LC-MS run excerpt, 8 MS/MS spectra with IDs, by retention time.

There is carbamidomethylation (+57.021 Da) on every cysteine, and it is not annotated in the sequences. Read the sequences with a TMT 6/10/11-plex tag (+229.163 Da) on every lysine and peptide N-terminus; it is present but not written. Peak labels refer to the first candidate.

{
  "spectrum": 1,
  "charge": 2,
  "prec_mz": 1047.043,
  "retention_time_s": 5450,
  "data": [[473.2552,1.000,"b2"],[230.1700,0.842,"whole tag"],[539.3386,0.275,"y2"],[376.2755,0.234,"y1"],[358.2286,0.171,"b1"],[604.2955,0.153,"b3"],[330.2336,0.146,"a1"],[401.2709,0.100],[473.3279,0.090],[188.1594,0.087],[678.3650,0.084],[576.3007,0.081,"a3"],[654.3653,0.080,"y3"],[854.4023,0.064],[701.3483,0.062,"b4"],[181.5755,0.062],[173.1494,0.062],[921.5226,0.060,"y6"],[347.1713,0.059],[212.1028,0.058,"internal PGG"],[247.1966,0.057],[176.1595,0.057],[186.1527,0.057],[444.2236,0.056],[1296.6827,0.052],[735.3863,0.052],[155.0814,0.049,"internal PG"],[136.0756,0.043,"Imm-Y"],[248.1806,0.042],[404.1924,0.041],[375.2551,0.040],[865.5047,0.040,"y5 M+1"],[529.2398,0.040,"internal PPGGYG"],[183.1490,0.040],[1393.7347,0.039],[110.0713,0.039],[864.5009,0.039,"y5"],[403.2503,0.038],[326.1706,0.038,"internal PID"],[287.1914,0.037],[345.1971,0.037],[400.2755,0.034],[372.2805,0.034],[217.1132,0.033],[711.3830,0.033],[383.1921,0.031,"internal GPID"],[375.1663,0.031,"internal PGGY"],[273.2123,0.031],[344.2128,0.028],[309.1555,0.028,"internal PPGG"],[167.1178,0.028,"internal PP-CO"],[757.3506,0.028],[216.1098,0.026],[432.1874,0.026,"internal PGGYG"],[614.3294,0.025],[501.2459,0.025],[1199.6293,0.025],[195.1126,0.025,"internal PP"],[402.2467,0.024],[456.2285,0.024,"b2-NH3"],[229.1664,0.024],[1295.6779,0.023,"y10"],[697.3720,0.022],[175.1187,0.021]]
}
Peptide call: QDMPPPGGYGPIDYK
How sure: 0.99

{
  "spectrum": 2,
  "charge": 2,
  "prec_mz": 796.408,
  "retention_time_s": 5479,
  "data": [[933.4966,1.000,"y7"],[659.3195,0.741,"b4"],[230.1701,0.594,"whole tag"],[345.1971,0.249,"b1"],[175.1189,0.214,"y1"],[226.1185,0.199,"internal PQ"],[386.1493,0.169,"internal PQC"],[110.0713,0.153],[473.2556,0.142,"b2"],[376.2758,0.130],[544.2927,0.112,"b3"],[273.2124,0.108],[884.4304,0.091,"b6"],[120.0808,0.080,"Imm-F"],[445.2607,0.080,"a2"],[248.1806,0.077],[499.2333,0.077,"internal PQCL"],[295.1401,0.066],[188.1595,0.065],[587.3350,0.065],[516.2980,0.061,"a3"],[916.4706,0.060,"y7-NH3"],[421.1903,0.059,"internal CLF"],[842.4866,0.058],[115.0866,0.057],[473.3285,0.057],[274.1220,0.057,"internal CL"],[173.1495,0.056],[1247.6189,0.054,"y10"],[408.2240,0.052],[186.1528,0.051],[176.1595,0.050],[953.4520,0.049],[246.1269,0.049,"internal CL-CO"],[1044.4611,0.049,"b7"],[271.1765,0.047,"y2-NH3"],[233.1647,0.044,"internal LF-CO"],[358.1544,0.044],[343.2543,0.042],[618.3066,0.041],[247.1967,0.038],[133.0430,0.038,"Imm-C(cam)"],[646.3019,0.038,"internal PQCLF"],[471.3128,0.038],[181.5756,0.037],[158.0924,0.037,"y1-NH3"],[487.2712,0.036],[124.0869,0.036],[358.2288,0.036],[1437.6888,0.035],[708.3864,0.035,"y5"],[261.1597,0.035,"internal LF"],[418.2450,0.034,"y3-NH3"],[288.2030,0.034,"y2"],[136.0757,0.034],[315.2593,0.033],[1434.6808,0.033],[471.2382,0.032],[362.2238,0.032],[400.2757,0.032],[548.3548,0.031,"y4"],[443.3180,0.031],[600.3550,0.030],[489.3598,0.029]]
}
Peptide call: DQADPQCLFLR
How sure: 0.99

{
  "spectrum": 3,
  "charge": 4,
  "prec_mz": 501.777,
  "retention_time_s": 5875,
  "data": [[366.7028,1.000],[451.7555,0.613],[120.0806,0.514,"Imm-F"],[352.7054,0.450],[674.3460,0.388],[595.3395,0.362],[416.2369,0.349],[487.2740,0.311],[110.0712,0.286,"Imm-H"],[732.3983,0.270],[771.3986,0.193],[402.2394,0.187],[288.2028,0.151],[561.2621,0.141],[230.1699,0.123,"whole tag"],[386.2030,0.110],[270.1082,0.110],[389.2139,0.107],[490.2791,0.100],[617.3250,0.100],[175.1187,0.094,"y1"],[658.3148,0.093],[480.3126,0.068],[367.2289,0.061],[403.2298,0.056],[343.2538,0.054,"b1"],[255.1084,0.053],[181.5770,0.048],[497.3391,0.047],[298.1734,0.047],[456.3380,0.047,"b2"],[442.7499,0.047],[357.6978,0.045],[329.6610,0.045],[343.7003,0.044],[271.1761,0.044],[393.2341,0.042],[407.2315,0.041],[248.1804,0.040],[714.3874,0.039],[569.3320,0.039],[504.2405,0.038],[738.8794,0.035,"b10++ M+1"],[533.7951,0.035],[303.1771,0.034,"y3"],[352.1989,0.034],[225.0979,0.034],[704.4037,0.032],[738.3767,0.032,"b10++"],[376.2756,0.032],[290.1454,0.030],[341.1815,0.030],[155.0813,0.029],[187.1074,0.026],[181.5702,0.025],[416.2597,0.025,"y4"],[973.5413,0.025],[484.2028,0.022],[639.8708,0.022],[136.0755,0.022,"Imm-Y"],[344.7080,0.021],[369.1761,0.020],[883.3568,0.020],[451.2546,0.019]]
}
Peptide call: LIHFGERDYDILAGR
How sure: 0.90

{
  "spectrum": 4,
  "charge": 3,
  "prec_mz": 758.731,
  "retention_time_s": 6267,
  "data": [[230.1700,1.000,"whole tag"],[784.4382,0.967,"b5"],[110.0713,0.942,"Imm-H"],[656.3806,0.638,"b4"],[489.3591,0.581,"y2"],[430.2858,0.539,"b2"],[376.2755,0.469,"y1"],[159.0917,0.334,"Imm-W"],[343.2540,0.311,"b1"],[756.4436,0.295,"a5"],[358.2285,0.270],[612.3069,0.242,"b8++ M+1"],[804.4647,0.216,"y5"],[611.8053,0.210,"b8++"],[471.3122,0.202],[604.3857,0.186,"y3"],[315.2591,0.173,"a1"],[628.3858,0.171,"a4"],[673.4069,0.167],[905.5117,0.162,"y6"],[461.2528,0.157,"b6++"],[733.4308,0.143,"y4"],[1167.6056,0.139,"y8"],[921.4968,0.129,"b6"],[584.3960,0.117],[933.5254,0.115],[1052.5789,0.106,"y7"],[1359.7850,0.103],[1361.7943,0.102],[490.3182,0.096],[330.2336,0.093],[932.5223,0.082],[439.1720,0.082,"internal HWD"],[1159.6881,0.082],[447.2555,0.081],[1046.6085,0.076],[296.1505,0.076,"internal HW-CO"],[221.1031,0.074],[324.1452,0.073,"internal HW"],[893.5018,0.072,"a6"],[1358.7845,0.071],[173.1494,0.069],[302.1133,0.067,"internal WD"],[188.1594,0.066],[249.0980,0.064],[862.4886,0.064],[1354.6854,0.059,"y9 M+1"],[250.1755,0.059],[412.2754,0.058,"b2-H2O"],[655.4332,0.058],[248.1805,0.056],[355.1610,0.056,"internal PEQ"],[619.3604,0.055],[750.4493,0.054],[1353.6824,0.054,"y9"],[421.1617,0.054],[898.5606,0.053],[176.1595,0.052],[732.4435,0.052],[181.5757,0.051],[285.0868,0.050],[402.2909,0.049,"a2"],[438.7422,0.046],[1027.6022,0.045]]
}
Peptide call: ISPEQHWDFTAEDLK
How sure: 0.99
Probable co-eluting peptide: QLIAELENK/2 at m/z 758.46, with b2 471.3122, y2 490.3182, b3 584.3960, y3 619.3604, b4 655.4332, y4 732.4435, y6 932.5223

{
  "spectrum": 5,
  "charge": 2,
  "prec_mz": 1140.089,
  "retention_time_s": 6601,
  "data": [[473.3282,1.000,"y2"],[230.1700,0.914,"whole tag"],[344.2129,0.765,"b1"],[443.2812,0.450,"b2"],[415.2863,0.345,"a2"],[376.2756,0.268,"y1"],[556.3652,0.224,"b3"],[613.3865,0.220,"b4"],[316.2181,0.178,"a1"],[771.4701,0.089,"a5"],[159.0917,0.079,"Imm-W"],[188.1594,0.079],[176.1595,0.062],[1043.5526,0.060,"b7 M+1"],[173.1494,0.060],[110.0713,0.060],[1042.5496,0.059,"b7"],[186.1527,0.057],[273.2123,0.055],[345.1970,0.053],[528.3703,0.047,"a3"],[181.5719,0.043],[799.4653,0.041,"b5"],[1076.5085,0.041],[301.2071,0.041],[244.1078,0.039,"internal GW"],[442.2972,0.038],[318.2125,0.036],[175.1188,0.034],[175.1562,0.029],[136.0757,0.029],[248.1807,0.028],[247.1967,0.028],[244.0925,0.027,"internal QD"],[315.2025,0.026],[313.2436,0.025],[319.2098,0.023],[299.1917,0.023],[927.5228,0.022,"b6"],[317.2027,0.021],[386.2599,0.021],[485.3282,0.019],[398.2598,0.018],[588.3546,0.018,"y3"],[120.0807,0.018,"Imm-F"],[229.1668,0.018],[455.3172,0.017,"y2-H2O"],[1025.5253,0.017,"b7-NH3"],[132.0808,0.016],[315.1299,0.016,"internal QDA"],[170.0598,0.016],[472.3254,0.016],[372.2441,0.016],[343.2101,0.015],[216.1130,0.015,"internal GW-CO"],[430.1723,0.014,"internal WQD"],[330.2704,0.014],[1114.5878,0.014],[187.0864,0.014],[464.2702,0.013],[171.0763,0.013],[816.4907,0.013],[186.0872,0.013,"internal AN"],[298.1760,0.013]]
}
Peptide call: NVLGWQDANSTEFDPK
How sure: 0.99

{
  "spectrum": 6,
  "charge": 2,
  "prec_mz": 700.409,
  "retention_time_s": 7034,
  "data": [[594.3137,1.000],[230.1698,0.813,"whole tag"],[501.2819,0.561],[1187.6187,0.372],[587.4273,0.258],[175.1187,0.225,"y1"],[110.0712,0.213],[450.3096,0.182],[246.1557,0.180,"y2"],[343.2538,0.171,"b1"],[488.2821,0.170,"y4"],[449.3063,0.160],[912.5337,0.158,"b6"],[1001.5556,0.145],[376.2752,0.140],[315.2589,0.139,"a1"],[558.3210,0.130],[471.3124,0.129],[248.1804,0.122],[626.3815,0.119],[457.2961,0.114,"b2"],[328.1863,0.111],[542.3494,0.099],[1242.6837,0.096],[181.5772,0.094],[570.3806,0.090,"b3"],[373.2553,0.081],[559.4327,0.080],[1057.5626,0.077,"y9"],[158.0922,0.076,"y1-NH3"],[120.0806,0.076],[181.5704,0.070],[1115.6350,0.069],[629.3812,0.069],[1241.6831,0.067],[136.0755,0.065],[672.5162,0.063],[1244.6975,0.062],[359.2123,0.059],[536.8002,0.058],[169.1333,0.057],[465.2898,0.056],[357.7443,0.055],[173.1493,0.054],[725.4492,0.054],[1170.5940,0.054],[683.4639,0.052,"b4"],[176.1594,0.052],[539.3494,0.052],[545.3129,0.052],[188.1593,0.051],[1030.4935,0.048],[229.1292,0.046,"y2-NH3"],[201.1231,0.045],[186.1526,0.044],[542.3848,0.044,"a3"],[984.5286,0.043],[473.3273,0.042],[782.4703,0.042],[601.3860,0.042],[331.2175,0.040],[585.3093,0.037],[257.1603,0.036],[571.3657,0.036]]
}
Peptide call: INLLNDLEAR
How sure: 0.99

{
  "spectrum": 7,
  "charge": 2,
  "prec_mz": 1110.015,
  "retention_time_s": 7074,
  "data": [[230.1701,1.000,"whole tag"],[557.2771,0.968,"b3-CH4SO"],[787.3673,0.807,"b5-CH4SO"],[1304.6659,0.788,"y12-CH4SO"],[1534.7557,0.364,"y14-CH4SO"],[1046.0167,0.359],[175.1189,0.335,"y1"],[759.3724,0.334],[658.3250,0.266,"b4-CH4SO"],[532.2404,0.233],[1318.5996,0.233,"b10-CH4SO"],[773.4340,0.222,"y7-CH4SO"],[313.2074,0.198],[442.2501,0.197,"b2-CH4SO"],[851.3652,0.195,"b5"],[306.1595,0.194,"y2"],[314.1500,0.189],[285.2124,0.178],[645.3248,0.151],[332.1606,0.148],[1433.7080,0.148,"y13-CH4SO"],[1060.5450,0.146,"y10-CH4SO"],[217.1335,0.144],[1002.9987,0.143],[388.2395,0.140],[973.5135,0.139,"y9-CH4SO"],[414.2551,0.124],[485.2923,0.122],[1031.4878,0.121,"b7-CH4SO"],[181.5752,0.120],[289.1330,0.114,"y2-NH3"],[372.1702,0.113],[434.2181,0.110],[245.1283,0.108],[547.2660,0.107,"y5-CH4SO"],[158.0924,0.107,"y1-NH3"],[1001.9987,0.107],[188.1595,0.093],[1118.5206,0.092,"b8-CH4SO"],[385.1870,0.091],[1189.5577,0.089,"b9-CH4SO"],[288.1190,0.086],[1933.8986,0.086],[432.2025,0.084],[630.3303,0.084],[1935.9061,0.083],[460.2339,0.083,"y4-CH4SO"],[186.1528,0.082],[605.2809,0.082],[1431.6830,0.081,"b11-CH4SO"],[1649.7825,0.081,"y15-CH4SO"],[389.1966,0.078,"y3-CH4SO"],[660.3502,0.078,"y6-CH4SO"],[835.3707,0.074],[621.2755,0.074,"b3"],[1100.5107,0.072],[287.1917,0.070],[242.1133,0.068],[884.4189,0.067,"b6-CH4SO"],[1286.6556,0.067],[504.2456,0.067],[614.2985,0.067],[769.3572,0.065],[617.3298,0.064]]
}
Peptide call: M(ox)EDTEPFSAELLSAM(ox)MR
How sure: 0.90

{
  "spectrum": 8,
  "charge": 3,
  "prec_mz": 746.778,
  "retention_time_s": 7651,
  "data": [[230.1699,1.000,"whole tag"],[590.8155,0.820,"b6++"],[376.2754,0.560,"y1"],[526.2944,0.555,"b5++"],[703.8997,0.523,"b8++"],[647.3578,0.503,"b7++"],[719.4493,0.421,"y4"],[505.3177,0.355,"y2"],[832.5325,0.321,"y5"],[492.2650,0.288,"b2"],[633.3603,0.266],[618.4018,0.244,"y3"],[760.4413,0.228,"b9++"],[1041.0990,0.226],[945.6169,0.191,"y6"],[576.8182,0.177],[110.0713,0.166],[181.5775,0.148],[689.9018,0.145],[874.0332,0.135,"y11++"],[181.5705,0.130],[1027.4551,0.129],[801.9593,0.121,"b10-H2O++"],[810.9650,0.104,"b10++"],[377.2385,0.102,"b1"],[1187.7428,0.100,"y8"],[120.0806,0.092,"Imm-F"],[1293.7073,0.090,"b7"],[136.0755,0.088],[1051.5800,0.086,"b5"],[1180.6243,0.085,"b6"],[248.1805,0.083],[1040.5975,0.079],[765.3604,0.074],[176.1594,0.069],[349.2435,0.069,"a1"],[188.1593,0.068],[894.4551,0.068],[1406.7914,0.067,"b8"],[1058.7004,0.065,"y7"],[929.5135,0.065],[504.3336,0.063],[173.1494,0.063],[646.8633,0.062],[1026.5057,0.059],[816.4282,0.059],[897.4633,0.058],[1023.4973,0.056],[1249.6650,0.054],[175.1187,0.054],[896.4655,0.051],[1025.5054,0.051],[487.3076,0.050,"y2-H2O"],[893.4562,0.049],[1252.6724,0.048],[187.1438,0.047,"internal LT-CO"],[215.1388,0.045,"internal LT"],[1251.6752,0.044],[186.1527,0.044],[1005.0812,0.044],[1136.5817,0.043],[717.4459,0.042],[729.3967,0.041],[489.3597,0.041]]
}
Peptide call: FDSKDEILLTLEK
How sure: 0.99

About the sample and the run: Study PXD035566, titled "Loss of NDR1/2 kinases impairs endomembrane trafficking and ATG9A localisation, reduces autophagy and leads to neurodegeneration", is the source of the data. Sample species: Mus musculus. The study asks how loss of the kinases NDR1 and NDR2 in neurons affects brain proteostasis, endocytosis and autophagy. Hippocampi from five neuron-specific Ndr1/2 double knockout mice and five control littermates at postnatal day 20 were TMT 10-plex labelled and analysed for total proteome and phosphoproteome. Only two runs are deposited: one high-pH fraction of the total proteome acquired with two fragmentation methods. The sample: strain: C57BL/6J background; material: hippocampus; time: postnatal day 20; extract: total proteome (phospho-enrichment flow-through), high-pH reversed-phase fraction; tmt mix: 5 control and 5 Ndr1/2 double knockout hippocampi; fraction: high-pH fraction 4. The digest was prepared with trypsin. Fragment spectra were generated by HCD and measured on Orbitrap Eclipse.